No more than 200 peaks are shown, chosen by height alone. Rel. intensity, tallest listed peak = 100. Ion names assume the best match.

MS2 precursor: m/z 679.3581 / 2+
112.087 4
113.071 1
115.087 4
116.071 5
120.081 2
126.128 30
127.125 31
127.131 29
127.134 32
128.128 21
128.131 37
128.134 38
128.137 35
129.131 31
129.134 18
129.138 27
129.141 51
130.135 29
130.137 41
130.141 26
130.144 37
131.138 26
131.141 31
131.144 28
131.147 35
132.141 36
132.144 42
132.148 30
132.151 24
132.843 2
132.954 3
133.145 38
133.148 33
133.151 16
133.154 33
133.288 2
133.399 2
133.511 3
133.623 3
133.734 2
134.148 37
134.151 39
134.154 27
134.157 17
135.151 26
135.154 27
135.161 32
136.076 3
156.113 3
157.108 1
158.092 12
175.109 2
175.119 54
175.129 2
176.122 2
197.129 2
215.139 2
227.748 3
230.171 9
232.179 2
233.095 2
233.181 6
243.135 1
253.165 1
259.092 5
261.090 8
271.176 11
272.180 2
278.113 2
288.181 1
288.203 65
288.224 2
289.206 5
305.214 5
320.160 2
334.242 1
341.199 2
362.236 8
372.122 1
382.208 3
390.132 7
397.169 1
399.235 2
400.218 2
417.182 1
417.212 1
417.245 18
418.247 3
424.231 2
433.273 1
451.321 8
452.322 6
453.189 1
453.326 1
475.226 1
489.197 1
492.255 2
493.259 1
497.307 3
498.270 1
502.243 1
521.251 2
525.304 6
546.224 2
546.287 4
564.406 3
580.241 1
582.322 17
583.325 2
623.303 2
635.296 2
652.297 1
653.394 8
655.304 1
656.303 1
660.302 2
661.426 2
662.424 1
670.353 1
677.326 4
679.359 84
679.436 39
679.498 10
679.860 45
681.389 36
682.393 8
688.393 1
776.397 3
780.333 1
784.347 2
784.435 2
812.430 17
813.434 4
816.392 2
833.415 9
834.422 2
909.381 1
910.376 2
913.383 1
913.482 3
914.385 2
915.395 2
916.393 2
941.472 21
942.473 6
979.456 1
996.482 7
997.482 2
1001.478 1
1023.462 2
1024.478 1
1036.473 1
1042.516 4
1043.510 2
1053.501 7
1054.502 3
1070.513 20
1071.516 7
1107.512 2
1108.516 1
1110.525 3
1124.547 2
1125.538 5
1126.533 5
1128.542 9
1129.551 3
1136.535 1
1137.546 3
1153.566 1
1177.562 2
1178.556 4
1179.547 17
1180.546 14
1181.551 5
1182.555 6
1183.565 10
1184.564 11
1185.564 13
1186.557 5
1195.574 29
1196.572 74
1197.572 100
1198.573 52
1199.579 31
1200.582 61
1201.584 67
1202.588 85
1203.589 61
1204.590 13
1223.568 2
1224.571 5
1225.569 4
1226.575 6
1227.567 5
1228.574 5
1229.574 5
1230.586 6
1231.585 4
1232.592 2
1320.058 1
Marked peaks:
y1 +R	175.119
y2 +I	288.203
y3 +E	417.245
y4 +E	546.287
y5 +M	677.326
y6 +V	776.397
y7 +G	833.415
y7²⁺	417.212
y8 +Y	996.482
b1 +(tmtpro)-G	362.236
b2 +Y	525.304
b3 +G	582.322
b4 +V	681.389
b5 +M	812.430
b6 +E	941.472
b7 +E	1070.513
y1-H2O	157.108
y1-NH3	158.092
y2-NH3	271.176
y3-H2O	399.235
y3-NH3	400.218
y5-NH3	660.302
y7-NH3	816.392
y8-NH3	979.456
a1	334.242
a2	497.307
a4	653.394
a5	784.435
a6	913.482
a7	1042.516
precursor-H2O²⁺	670.353
precursor²⁺	679.359
int. YGV	320.160
int. MEE-H2O	372.122
int. MEE	390.132
int. GVME	417.182
int. VMEE	489.197
imm. R-NH3	112.087
imm. Y	136.076
cleaved tag	305.214
reporter	126.128
reporter	127.125
reporter	127.131
reporter	127.134
reporter	128.128
reporter	128.131
reporter	128.134
reporter	128.137
reporter	129.131
reporter	129.134
reporter	129.138
reporter	129.141
reporter	130.135
reporter	130.137
reporter	130.141
reporter	130.144
reporter	131.138
reporter	131.141
reporter	131.144
reporter	131.147
reporter	132.141
reporter	132.144
reporter	132.148
reporter	132.151
reporter	133.145
reporter	133.148
reporter	133.151
reporter	133.154
reporter	134.148
reporter	134.151
reporter	134.154
reporter	134.157
reporter	135.151
reporter	135.154
reporter	135.161
y1 M+1	176.122
y2-NH3 M+1	272.180
y2 M+1	289.206
y3 M+1	418.247
b3 M+1	583.325
precursor²⁺ M+1	679.860
b4 M+1	682.393
b5 M+1	813.434
y7 M+1	834.422
b6 M+1	942.473
y8 M+1	997.482
a7 M+1	1043.510
b7 M+1	1071.516
Candidate sequences:
1) (tmtpro)-GYGVMEEIR (99%)
Modifications: a TMTpro tag on the N-terminus
Intensity explained: 63%
Bonds covered: 8 of 8
Protein match: Kelch-like protein 18 (KLHL18, O94889)
Organism: Homo sapiens
Neutral mass: 1356.702 Da

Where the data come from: Taxon: Homo sapiens. Experimental condition: material: cells. Cleavage enzyme: trypsin. Note that fragmentation was by HCD.